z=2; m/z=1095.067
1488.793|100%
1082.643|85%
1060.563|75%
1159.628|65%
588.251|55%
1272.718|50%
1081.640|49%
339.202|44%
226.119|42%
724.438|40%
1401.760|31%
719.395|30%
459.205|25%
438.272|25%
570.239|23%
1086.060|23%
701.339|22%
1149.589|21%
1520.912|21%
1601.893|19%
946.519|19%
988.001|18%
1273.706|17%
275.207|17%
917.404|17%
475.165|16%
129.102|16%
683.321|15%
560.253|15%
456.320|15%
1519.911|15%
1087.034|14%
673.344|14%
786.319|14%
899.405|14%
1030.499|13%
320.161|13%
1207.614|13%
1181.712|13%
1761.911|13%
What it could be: {"LTEDEISELVNNLSEEVKK": "near certain"}
Mods: none | Calculated mass: 2188.1111 Da | Explained intensity: 60% | Bonds covered: 11 of 18 | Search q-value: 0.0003 | Order not fixed by the main ion series: L1-T2, E3-D4, N12-L13, S14-V17
Fragment matches:
1488.793|100% y13
1082.643|85% ?
1060.563|75% y9
1159.628|65% y10
588.251|55% b5
1272.718|50% y11
1081.640|49% ?
339.202|44% ?
226.119|42% ?
724.438|40% ?
1401.760|31% y12
719.395|30% y6
459.205|25% b4
438.272|25% ?
570.239|23% b5-H2O
1086.060|23% p-H2O(2+)
701.339|22% b6
1149.589|21% ?
1520.912|21% ?
1601.893|19% y14
946.519|19% y8
988.001|18% y17(2+)
1273.706|17% ?
275.207|17% y2
917.404|17% b8
475.165|16% int. TEDE
129.102|16% y1-H2O
683.321|15% b6-H2O
560.253|15% a5
456.320|15% ?
1519.911|15% ?
1087.034|14% ?
673.344|14% a6
786.319|14% ?
899.405|14% b8-H2O
1030.499|13% b9
320.161|13% ?
1207.614|13% ?
1181.712|13% ?
1761.911|13% ?

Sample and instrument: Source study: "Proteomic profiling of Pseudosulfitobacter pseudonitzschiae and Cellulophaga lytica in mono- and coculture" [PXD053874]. Species listed for the study: Cellulophaga lytica and Pseudosulfitobacter pseudonitzschiae. Digestion: trypsin. Fragment spectra were generated by HCD and measured on Orbitrap Exploris 480.